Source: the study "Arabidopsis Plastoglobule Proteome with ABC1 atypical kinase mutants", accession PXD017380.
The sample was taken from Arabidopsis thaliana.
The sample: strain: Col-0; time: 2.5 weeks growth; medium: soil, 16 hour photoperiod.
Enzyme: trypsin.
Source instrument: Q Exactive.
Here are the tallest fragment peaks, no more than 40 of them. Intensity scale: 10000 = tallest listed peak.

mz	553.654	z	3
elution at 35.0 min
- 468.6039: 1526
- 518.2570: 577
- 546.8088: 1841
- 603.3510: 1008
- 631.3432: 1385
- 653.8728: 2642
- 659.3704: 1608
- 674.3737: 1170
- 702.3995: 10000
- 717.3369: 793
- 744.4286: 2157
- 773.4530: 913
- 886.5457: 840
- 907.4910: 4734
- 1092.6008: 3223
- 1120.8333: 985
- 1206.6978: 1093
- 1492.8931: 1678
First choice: AAIPTIK[Carbamidomethyl]YLIENGAK, probability 90%
Modifications: carbamidomethylation on K7; Elemental formula: C76H127N19O22; Theoretical neutral mass: 1657.9403 Da; Taxon: Arabidopsis thaliana; Neutral mass: 1657.940 Da; Order taken from the database: A1-I3, E11-K15
Annotated peaks: {"y12²⁺": 702.40, "y8": 907.49, "y9": 1092.60, "y11²⁺": 653.87, "y7": 744.43, "y9²⁺": 546.81, "y12³⁺": 468.60, "y6": 631.34, "y10²⁺": 603.35, "internal-PTIK[Carbamidomethyl]YL": 773.45, "y5": 518.26}